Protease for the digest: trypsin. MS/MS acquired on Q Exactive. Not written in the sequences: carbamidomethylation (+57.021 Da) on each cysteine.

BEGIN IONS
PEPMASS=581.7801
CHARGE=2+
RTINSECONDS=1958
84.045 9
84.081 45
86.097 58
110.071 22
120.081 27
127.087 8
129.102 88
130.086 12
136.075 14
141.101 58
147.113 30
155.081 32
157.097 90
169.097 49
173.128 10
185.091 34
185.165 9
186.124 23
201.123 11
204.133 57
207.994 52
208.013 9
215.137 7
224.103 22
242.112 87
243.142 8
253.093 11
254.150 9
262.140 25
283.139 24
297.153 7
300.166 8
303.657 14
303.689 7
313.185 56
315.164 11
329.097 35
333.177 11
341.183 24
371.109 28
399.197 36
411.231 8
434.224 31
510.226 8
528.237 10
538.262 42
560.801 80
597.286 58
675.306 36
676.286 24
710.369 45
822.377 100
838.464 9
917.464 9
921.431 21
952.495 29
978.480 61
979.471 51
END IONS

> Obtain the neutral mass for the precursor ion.
The m/z less the proton mass (1.00728), all multiplied by 2, is 1161.546 Da.

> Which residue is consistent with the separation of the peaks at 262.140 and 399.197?
gap=137.057; residue=histidine (H); residue mass=137.059

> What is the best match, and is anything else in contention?
SPGVFFEHDK (confidence 99%)

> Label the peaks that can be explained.
m/z 84.045: immonium E-H2O
m/z 84.081: immonium K-NH3
m/z 110.071: immonium H
m/z 120.081: immonium F
m/z 129.102: y1-H2O
m/z 130.086: y1-NH3
m/z 147.113: y1
m/z 157.097: a2
m/z 185.091: b2
m/z 224.103: b3-H2O
m/z 242.112: b3
m/z 254.150: PGV internal
m/z 262.140: y2
m/z 313.185: a4
m/z 341.183: b4
m/z 399.197: y3
m/z 510.226: y4-H2O
m/z 528.237: y4
m/z 538.262: y9²⁺
m/z 675.306: y5
m/z 822.377: y6
m/z 921.431: y7

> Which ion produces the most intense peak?
The peak at m/z 822.377 is the ion y6, which here means the last 6 residues (FFEHDK), charge 1+.

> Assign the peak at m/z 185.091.
That peak, m/z 185.091, is b2: the first 2 residues (SP), charge 1+.

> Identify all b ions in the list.
b2, b3 and b4.